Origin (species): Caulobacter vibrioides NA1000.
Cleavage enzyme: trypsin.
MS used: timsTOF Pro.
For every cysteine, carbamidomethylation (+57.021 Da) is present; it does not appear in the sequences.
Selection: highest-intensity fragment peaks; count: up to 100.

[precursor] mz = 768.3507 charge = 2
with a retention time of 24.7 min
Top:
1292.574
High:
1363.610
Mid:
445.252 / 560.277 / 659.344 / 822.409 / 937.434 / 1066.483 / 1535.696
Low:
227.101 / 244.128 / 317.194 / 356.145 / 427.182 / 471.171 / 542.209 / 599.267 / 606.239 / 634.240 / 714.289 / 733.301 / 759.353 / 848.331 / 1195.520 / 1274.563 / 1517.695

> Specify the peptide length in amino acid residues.
15 residues.

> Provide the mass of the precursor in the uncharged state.
First m/z − 1.00728, then × 2: 1534.687 Da.

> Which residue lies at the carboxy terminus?
Arginine (R)

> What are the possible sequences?
TAAPEEDYVDGAAAR, high

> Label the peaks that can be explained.
1292.57 = y12 | 1363.61 = y13 | 1535.70 = prec | 560.28 = y6 | 445.25 = y5 | 659.34 = y7 | 937.43 = y9 | 1066.48 = y10 | 822.41 = y8 | 471.17 = internal PEED | 1274.56 = y12-H2O | 356.15 = internal PEE | 1195.52 = y11 | 244.13 = b3 | 599.27 = b6 | 317.19 = y3 | 714.29 = b7 | 427.18 = internal APEE | 227.10 = internal PE | 759.35 = prec-H2O++ | 733.30 = internal PEEDYV

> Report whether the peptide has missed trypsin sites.
No.